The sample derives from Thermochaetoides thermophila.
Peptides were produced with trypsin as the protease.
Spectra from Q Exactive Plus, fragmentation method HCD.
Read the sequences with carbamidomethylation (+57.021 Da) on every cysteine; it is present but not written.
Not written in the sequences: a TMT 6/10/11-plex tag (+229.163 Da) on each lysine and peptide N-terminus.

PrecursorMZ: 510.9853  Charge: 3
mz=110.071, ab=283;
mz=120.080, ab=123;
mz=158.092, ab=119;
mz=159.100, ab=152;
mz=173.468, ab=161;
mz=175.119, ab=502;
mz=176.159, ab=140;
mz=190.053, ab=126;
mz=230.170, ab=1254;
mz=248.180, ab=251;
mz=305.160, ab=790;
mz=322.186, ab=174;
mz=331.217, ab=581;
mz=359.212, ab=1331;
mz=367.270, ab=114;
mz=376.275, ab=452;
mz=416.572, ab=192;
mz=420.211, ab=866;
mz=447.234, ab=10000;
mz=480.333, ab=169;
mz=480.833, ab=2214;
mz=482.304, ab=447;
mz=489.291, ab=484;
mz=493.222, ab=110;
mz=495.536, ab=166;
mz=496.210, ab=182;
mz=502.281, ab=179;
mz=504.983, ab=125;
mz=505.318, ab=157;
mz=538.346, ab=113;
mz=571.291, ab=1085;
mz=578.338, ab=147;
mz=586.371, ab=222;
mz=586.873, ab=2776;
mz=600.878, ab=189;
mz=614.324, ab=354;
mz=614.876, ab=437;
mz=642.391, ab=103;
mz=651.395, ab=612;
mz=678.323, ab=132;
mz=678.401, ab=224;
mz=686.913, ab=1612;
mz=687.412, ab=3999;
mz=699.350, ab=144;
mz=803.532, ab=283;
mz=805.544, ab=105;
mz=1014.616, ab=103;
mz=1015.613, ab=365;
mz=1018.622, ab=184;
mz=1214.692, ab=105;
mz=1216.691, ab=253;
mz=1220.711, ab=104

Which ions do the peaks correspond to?
m/z 376.275: y1
m/z 367.270: y2++
m/z 480.833: y5++
m/z 538.346: y6++
m/z 586.873: y7++
m/z 359.212: b1
m/z 571.291: b3
m/z 699.350: b5
m/z 578.338: b7++
m/z 331.217: a1
m/z 504.983: precursor-H2O+++
m/z 230.170: tag ion
m/z 505.318: precursor-H2O+++ isotope

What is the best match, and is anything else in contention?
EPDGAVKK (99%)